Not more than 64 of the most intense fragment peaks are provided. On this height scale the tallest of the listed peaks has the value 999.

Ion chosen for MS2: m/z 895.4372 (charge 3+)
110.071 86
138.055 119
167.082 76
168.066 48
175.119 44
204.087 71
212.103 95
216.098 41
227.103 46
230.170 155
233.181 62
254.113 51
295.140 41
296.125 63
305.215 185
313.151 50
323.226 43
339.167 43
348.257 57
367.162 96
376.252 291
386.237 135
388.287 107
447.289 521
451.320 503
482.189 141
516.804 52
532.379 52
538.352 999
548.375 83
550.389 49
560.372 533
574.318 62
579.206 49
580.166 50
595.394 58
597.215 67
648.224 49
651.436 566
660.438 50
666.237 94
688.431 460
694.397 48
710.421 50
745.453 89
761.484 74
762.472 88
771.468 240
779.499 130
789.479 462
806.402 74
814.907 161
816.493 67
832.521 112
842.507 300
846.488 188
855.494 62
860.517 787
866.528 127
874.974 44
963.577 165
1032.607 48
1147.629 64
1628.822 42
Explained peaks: 216.098 = internal-SQ | 227.103 = internal-PE | 295.140 = internal-PSQ-H2O | 305.215 = intact tag | 313.151 = internal-PSQ | 348.257 = a1 | 376.252 = b1 | 447.289 = b2 | 451.320 = y1 | 516.804 = y7-H3PO4(2+) | 532.379 = a3 | 538.352 = y2 | 560.372 = b3 | 574.318 = y8-H3PO4(2+) | 580.166 = internal-PES[Phospho]AD | 651.436 = y3 | 660.438 = a4 | 688.431 = b4 | 761.484 = y4-H2O | 762.472 = y4-NH3 | 771.468 = b5-H2O | 779.499 = y4 | 789.479 = b5 | 832.521 = a6 | 842.507 = b6-H2O | 860.517 = b6 | 866.528 = y5 | 963.577 = y6 | 1032.607 = y7-H3PO4 | 1147.629 = y8-H3PO4
Leading candidate: [TMTpro]-AALQTAPES[Phospho]ADDS[Phospho]PSQLSK[TMTpro]
Reliability: highly likely
Mods: a TMTpro tag on the N-terminus, phosphorylation on S9, phosphorylation on S13 and a TMTpro tag on K19
Chemical formula: C95[13C]14H182N24[15N]4O45P2
Calculated mass: 2683.2640 Da
Precursor mass error: +9.6 ppm
Matched intensity: 73%
Cleavages seen: 12 of 18
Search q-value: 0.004
Protein match: Forkhead box protein O3 (FOXO3, O43524)
Residues: 272-290
Protein's organism: Homo sapiens
Order not shown by the fragments: P7-S13

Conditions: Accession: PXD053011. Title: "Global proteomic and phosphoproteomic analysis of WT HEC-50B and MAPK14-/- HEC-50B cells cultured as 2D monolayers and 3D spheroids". The biological source of the sample is Homo sapiens. Enzyme used for proteolysis: trypsin. These are HCD spectra acquired on Orbitrap Exploris 480.